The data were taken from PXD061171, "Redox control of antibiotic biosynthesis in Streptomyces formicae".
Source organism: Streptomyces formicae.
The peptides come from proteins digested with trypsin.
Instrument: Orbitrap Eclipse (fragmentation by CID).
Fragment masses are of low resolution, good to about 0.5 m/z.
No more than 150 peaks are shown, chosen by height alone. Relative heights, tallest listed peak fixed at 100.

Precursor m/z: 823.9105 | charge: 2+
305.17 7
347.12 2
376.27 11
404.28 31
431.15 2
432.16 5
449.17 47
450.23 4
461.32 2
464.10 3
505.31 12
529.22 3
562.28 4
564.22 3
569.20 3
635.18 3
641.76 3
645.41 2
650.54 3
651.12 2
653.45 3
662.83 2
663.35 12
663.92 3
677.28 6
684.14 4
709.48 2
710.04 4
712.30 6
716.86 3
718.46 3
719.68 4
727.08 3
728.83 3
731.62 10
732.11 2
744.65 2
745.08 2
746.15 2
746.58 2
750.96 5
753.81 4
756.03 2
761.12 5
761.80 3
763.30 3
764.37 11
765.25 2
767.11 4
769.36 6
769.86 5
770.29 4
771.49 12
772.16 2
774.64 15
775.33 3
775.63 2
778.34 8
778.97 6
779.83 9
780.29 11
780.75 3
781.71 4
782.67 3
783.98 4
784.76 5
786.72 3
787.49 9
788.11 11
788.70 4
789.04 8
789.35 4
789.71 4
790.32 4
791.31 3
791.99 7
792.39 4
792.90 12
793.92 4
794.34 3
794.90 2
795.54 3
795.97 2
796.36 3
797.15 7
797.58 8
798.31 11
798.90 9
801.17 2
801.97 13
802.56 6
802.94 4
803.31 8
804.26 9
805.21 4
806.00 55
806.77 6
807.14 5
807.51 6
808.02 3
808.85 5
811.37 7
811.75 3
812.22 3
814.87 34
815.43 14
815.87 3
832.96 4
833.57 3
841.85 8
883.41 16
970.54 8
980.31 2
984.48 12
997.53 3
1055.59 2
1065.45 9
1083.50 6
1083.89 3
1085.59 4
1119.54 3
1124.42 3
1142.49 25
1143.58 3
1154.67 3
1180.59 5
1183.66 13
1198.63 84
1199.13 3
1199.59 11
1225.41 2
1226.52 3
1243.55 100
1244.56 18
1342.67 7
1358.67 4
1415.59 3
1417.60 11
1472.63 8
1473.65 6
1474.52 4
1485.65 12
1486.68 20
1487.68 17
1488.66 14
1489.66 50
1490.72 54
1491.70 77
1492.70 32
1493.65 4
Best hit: [+304.2071]-VTGTYGSLN[+0.9840]C[+57.0215]NR
Confidence: 99%
Mods: a TMTpro tag on the N-terminus, deamidation on N9 and carbamidomethylation on C10; Chemical formula: C62[13C]7H112N18[15N]2O24S; Calculated monoisotopic mass: 1645.8055 Da; Precursor mass error: +0.6 ppm; Protein: Secreted protein (KY5_7565, A0A291QM91); Neutral mass: 1645.806 Da
Peaks accounted for: a1 376.27; b1 404.28; y3-H2O 431.15; y3-NH3 432.16; y3 449.17; y3 isotope 450.23; b2 505.31; b3 562.28; y4 564.22; b4-H2O 645.41; b4 663.35; y5 677.28; y6 764.37; y6 isotope 765.25; y7-H2O 803.31; y7-NH3 804.26; y7-NH3 isotope 805.21; precursor-H2O++ 814.87; b6 883.41; b7 970.54; y8 984.48; b8 1083.50; y10 1142.49; y10 isotope 1143.58; b9-H2O 1180.59; b9 1198.63; y11-NH3 1226.52; y11 1243.55; y11 isotope 1244.56; b10 1358.67; b11 1472.63; b11 isotope 1473.65